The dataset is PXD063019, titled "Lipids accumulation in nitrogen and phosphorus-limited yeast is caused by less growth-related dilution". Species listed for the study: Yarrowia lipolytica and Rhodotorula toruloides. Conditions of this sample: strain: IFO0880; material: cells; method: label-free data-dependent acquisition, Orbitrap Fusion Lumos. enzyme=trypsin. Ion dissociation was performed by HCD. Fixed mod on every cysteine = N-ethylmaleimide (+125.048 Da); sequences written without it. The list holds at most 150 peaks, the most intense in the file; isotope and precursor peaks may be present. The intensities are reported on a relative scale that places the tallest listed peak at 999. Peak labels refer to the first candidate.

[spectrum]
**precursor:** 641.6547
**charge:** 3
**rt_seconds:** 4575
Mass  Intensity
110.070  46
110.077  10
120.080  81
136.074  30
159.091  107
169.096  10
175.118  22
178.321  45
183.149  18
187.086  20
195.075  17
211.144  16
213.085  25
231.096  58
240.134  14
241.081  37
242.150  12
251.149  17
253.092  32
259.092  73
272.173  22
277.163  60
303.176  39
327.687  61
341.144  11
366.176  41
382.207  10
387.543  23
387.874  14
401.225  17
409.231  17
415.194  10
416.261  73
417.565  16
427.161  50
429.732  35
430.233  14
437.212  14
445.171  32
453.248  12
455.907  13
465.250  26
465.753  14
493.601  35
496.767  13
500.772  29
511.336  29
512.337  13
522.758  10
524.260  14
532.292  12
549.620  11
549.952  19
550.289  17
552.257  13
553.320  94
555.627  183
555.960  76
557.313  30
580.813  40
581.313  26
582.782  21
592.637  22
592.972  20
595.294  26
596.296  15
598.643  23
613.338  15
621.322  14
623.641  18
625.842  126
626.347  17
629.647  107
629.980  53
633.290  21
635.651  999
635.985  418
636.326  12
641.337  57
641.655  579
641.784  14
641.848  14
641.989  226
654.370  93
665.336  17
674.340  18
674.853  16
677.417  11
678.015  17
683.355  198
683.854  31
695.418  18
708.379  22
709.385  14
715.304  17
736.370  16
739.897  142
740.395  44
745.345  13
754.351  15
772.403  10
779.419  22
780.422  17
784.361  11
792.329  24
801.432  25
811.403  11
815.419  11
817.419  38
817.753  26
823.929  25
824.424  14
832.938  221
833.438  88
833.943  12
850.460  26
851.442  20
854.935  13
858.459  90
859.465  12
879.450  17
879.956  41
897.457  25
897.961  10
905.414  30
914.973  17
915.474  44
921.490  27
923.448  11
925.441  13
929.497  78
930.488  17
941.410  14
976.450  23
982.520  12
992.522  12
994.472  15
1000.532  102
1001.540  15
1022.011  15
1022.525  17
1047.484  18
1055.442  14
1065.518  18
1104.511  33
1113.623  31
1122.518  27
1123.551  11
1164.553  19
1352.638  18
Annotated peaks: y1 175.12; y2 303.18; y3 416.26; y4 553.32; y4++ 277.16; y5 654.37; y5++ 327.69; y6 801.43; y6++ 401.23; y7 858.46; y7++ 429.73; y8 929.50; y8++ 465.25; y9 1000.53; y9++ 500.77; y10 1113.62; y10++ 557.31; y11++ 625.84; y12++ 683.36; y13++ 739.90; y13+++ 493.60; y14++ 832.94; y14+++ 555.63; y15++ 897.46; y15+++ 598.64; b2 259.09; b3 445.17; b8 994.47; b10 1122.52; b13++ 754.35; y9-H2O 982.52; y12-H2O++ 674.34; y12-NH3++ 674.85; y14-H2O++ 823.93; b2-H2O 241.08; b3-H2O 427.16; b6-H2O 792.33; b7-H2O 905.41; b8-H2O 976.45; b9-H2O 1047.48; b10-H2O 1104.51; b12-H2O 1352.64; b13-H2O++ 745.35; a2 231.10; precursor-H2O+++ 635.65; precursor+++ 641.66; internal-LQ 242.15; internal-HL 251.15; internal-DH 253.09; internal-IDH 366.18; internal-WID 415.19; internal-DHLA 437.21; internal-WIDH 552.26; immonium H 110.07; immonium F 120.08; immonium W 159.09; y7++ isotope 430.23; y8++ isotope 465.75; y14+++ isotope 555.96; y11++ isotope 626.35; precursor-H2O+++ isotope 635.99; precursor-H2O+++ 2nd isotope 636.33; precursor+++ isotope 641.99; y12++ isotope 683.85; y13++ isotope 740.40; y14-H2O++ isotope 824.42; y14++ isotope 833.44; y14++ 2nd isotope 833.94; y7 isotope 859.47; y15++ isotope 897.96; y9 isotope 1001.54
Possible identities: {"EEWIDHLAAGFTHLQR": "very high, 99%"}
Molecular formula: C87H127N25O25
Calculated monoisotopic mass: 1921.9435 Da
Share of listed intensity explained: 77%
Backbone bonds with an ion: 15 of 15
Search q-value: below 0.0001
Cleavage: one end was not made by the enzyme